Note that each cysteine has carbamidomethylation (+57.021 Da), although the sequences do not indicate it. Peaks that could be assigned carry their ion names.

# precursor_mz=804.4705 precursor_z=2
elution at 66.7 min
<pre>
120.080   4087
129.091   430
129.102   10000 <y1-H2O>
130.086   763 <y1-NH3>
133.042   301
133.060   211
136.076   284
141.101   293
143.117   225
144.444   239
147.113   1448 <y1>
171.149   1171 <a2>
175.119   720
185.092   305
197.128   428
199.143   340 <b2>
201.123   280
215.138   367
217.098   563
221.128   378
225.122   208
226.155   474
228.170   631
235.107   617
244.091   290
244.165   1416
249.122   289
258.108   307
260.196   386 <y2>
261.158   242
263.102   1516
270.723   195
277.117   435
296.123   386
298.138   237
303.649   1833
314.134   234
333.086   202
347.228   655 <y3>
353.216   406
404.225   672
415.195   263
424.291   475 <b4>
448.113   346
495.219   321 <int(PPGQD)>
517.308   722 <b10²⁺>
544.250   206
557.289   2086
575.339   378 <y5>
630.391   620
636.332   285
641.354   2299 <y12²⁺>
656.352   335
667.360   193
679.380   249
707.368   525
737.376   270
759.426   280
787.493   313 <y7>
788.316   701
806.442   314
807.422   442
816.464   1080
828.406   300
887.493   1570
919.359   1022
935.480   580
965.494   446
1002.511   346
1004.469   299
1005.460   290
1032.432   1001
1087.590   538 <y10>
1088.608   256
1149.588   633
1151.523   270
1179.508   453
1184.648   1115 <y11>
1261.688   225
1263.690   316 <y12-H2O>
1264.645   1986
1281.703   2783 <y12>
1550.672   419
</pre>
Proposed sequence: VVKPPGQDLVVESLK 0.99
Modifications: none; Share of listed intensity explained: 39%; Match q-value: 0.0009; Order not fixed by the main ion series: G6-D8, L9-V10, V11-E12

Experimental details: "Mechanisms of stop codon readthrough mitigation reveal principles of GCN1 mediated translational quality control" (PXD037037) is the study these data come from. Species in the dataset: Caenorhabditis elegans and Homo sapiens. The enzyme used for digestion was trypsin. Peptides were fragmented with HCD and the spectra were recorded on Q Exactive HF.